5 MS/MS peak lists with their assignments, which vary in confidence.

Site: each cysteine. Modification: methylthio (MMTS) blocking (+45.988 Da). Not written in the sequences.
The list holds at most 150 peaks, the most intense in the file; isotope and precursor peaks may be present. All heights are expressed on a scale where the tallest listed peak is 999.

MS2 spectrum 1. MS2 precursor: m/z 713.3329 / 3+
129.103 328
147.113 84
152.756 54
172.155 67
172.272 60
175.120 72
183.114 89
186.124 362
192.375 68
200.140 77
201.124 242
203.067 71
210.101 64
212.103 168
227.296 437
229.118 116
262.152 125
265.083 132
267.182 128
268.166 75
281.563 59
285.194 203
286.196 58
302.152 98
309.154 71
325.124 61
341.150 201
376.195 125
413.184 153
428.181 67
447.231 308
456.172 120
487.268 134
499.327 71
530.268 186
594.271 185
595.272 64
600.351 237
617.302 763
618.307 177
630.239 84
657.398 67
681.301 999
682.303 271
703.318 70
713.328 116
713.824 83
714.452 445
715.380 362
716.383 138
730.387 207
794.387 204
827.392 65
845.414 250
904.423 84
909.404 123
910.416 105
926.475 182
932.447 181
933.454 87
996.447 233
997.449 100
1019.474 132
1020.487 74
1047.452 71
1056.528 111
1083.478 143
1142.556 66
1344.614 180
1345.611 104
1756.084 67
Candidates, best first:
* GKVW[Oxidation]LDPNESSDISM[Oxidation]ANSR [90%]
Annotated peaks: 681.301 is y6 | 617.302 is y6-CH4SO | 715.380 is b6 | 186.124 is b2 | 447.231 is y4 | 682.303 is y6 isotope | 845.414 is y8-CH4SO | 201.124 is int IS | 600.351 is b5 | 996.447 is y9 | 730.387 is y7-CH4SO | 794.387 is y7 | 285.194 is b3 | 341.150 is y6++ | 530.268 is y5-CH4SO | 594.271 is y5 | 926.475 is b8 | 932.447 is y9-CH4SO | 1344.614 is b12 | 618.307 is y6-CH4SO isotope | 212.103 is int PN | 1083.478 is y10 | 716.383 is b6 isotope | 487.268 is b4 | 1019.474 is y10-CH4SO | 267.182 is b3-H2O | 262.152 is y2 | 376.195 is y3 | 909.404 is y8 | 456.172 is int DPNE | 229.118 is int LD | 910.416 is y8 isotope | 1345.611 is b12 isotope | 997.449 is y9 isotope | 302.152 is int VW[Oxidation] | 183.114 is int IS-H2O | 933.454 is y9-CH4SO isotope | 630.239 is int PNESSD | 268.166 is b3-NH3 | 175.120 is y1 | 309.154 is y6-CH4SO++ | 203.067 is int SD | 428.181 is int PNES | 1142.556 is b10 | 595.272 is y5 isotope | 286.196 is b3 isotope

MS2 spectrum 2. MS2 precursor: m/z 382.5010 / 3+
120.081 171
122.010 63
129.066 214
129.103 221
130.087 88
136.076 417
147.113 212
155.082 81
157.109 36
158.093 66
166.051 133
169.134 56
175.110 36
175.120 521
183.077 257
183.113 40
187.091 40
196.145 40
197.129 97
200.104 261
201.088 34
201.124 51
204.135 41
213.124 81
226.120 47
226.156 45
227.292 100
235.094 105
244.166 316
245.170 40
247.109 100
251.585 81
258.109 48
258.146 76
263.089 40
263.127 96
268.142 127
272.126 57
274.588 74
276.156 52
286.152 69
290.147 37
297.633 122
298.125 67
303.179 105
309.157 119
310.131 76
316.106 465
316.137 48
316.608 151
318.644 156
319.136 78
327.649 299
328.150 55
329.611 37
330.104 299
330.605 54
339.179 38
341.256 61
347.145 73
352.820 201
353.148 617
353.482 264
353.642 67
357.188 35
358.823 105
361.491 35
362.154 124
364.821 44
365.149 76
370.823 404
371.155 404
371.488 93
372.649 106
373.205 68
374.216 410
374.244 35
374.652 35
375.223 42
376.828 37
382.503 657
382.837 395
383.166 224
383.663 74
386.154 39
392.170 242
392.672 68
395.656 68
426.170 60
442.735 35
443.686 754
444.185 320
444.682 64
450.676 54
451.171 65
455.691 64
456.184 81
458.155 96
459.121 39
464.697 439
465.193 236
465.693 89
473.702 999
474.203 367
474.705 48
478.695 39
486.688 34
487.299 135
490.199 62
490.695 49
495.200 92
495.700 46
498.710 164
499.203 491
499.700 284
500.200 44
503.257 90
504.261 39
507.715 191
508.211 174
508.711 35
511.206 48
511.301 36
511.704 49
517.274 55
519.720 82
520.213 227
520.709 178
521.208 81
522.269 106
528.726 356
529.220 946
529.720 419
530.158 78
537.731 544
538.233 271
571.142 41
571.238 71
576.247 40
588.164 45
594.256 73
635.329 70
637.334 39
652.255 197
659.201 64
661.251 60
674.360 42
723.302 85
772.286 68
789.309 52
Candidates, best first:
* AQYEEIAQR with a calcium ion in place of two protons (+37.947 Da); the site is not settled [90%]
Annotated peaks: 473.702 is y7++ | 529.220 is y8-NH3++ | 382.503 is precursor+++ | 537.731 is y8++ | 175.120 is y1 | 464.697 is y7-H2O++ | 529.720 is y8-NH3++ isotope | 136.076 is immonium Y | 374.216 is y3 | 382.837 is precursor+++ isotope | 474.203 is y7++ isotope | 528.726 is y8-H2O++ | 327.649 is y5++ | 538.233 is y8++ isotope | 200.104 is b2 | 183.077 is b2-NH3 | 392.170 is y6++ | 318.644 is y5-H2O++ | 487.299 is y4 | 358.823 is y8+++ | 303.179 is y2 | 319.136 is y5-NH3++ | 286.152 is y2-NH3 | 392.672 is y6++ isotope | 772.286 is b6 | 158.093 is y1-NH3 | 659.201 is b5 | 328.150 is y5++ isotope | 316.137 is y7+++ | 474.705 is y7++ 2nd isotope | 588.164 is int QYEE[Cation:Ca] | 375.223 is y3 isotope | 376.828 is precursor-NH3+++ | 157.109 is y1-H2O | 357.188 is y3-NH3

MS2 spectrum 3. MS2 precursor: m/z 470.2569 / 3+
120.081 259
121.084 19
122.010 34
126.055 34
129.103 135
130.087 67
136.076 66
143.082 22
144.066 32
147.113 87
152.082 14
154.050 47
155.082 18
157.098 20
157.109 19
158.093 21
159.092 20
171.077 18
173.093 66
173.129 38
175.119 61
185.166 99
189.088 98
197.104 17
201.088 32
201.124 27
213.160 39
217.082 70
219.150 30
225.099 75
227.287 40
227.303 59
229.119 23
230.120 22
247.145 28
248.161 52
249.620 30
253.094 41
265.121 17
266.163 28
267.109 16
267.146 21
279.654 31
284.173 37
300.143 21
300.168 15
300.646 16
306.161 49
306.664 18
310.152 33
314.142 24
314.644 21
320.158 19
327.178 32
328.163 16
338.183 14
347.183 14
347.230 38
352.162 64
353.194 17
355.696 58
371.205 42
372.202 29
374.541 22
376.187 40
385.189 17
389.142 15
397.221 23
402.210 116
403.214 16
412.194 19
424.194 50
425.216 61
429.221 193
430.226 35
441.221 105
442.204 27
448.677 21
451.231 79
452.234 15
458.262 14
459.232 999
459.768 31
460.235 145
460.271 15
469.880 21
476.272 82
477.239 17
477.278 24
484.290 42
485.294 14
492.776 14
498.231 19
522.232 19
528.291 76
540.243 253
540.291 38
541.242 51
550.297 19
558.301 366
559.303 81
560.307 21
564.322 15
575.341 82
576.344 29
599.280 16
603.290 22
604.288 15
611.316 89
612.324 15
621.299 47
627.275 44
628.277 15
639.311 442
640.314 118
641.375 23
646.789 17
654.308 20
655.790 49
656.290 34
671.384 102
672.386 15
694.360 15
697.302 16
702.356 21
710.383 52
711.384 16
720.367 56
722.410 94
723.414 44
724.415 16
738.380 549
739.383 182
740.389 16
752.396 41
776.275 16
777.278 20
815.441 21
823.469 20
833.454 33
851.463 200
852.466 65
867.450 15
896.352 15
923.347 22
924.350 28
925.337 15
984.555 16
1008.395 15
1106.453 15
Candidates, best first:
* STVHDVVLVGGST[Dehydrated]R [55%]
* STVHDVVLVGGS[Dehydrated]TR [35%]
The peaks do not settle the modification site.
Annotated peaks, taking the likeliest candidate: 459.232 is y5 | 738.380 is b7 | 639.311 is b6 | 558.301 is y6 | 540.243 is b5 | 851.463 is b8 | 739.383 is b7 isotope | 460.235 is y5 isotope | 129.103 is int VG-CO | 640.314 is b6 isotope | 402.210 is y4 | 441.221 is y5-H2O | 671.384 is y7 | 185.166 is int VL-CO | 189.088 is b2 | 611.316 is a6 | 559.303 is y6 isotope | 451.231 is int VHDV | 225.099 is int HD-CO | 852.466 is b8 isotope | 352.162 is int VHD | 425.216 is b4 | 175.119 is y1 | 720.367 is b7-H2O | 710.383 is a7 | 541.242 is b5 isotope | 621.299 is b6-H2O | 253.094 is int HD | 213.160 is int VL | 173.129 is int TV-CO | 540.291 is y6-H2O | 833.454 is b8-H2O | 327.178 is y3-H2O | 279.654 is y6++ | 201.124 is int TV | 442.204 is y5-NH3 | 397.221 is a4 | 374.541 is y11+++ | 560.307 is y6 2nd isotope | 158.093 is y1-NH3 | 823.469 is a8 | 157.098 is int VG | 522.232 is b5-H2O | 157.109 is y1-H2O | 320.158 is b6++ | 171.077 is b2-H2O | 984.555 is y10 | 740.389 is b7 2nd isotope | 328.163 is y3-NH3 | 711.384 is a7 isotope | 403.214 is y4 isotope | 612.324 is a6 isotope | 672.386 is y7 isotope | 452.234 is int VHDV isotope | 338.183 is int TVH | 492.776 is y10++

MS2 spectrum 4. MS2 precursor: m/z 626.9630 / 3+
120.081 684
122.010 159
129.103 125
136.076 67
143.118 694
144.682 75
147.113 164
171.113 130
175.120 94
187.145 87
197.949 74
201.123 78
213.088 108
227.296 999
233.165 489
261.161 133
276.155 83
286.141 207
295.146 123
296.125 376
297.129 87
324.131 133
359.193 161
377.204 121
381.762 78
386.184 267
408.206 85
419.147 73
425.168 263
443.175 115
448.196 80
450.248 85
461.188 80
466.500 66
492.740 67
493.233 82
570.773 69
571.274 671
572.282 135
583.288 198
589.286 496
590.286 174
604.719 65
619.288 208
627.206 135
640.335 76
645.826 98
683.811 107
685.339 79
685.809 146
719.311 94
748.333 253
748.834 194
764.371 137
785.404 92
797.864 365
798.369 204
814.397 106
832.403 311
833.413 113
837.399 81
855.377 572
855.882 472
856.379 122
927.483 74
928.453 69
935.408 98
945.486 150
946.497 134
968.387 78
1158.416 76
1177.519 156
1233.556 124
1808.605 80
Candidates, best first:
* LFTFHADICT[Dehydrated]LPDTEK [75%]
* LFTFHADICTLPD[Dehydrated]TEK [5%]
* something else [20%]
The peaks do not settle the modification site.
Annotated peaks, taking the likeliest candidate: 120.081 is immonium F | 571.274 is y5-H2O | 589.286 is y5 | 233.165 is a2 | 832.403 is b7 | 386.184 is int TFH | 286.141 is y5-H2O++ | 590.286 is y5 isotope | 147.113 is y1 | 359.193 is b6++ | 1177.519 is b10 | 945.486 is b8 | 685.809 is y12++ | 572.282 is y5-H2O isotope | 946.497 is b8 isotope | 324.131 is int HAD | 261.161 is b2 | 129.103 is y1-H2O | 1233.556 is y11 | 295.146 is y5++ | 377.204 is y3 | 443.175 is int PDTE | 833.413 is b7 isotope | 814.397 is b7-H2O | 785.404 is y7 | 276.155 is y2 | 685.339 is y6-NH3 | 927.483 is b8-H2O

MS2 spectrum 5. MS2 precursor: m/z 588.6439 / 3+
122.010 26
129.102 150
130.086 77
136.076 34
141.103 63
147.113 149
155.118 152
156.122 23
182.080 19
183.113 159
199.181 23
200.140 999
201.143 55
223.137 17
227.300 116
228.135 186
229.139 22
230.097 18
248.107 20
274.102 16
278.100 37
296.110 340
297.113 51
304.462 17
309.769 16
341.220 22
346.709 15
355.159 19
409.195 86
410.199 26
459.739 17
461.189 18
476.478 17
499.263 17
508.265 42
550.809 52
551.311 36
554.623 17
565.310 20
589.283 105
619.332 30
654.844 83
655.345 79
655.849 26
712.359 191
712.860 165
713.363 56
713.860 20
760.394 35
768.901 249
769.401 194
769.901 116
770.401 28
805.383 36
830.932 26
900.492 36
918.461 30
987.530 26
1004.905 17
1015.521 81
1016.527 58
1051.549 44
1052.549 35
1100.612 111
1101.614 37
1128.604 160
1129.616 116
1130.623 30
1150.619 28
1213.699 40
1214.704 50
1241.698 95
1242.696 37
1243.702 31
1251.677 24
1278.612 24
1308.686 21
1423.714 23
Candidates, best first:
* NILN[Deamidated]GTVFREPIICK [90%]
Annotated peaks: 200.140 is a2 | 296.110 is y2 | 768.901 is y13++ | 769.401 is y13++ isotope | 712.359 is y12++ | 228.135 is b2 | 712.860 is y12++ isotope | 129.102 is y1-H2O | 147.113 is y1 | 769.901 is y13++ 2nd isotope | 409.195 is y3 | 654.844 is y11++ | 655.345 is y11++ isotope | 130.086 is y1-NH3 | 713.363 is y12++ 2nd isotope | 201.143 is a2 isotope | 297.113 is y2 isotope | 1051.549 is y8 | 278.100 is y2-H2O | 760.394 is y13-NH3++ | 1052.549 is y8 isotope | 619.332 is y5 | 770.401 is y13++ 3rd isotope | 1150.619 is y9 | 410.199 is y3 isotope | 655.849 is y11++ 2nd isotope | 1423.714 is y12 | 229.139 is b2 isotope | 341.220 is b3 | 1308.686 is y11 | 713.860 is y12++ 3rd isotope | 274.102 is int N[Deamidated]GT

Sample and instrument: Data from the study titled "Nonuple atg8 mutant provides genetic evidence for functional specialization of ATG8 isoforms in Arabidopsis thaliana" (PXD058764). The sample analysed here came from Arabidopsis thaliana. Seedlings in ½ MS or nitrogen-free ½ MS overnight, 50 µM biotin 1 h; streptavidin pull-down, on-bead trypsin digestion; nanoLC C18 120 min gradient, Orbitrap Exploris 480 DDA with FAIMS (CV −45/−60/−75 V). Recorded for this sample: strain: Col-0; material: seedlings, 7-day-old; extract: streptavidin pull-down of biotinylated proteins, on-bead trypsin digest. The enzyme used for digestion was trypsin. Setup: Orbitrap Exploris 480, HCD.